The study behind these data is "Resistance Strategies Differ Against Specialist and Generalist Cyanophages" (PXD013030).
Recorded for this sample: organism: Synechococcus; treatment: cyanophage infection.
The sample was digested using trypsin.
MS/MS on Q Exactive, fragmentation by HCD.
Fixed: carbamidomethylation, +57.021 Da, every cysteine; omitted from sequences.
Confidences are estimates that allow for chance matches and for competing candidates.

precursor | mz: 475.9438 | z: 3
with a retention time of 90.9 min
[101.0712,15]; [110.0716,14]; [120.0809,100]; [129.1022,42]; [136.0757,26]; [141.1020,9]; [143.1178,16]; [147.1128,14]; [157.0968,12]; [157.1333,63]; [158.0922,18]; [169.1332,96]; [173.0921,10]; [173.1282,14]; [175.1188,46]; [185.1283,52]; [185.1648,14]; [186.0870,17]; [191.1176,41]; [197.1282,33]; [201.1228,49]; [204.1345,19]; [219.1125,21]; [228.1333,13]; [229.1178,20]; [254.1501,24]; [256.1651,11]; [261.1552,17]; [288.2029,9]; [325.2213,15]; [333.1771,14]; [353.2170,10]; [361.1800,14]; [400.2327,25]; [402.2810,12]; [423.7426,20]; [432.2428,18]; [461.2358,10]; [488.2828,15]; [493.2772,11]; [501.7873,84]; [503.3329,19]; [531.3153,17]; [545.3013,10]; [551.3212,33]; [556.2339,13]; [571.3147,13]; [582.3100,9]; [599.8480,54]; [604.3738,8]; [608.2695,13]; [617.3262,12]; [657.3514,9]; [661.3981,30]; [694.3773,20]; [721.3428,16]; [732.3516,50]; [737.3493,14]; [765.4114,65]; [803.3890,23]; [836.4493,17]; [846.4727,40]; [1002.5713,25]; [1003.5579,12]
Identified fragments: 175.1188 [y1 +R], 402.2810 [y3 +VK], 503.3329 [y4 +T], 604.3738 [y5 +T], 661.3981 [y6 +G], 846.4727 [y8 +GQ], 423.7426 [y8(2+)], 1002.5713 [y10 +GV], 501.7873 [y10(2+)], 551.3212 [y11(2+) +V], 599.8480 [y12(2+) +P], 400.2327 [y12(3+)], 228.1333 [b3 +GGI], 158.0922 [y1-17], 493.2772 [y10-17(2+)], 254.1501 [internal PVG], 256.1651 [internal VGV], 353.2170 [internal PVGV], 101.0712 [immonium Q]
Candidate: GGIPVGVGQGTTVKR
Match confidence: 0.99
Not ruled out: n/a
Calculated monoisotopic mass: 1424.8100 Da
Precursor error: -0.3 ppm
Matched intensity: 31%
Cleavages seen: 9 of 14
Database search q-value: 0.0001
Precursor neutral mass: 1424.810 Da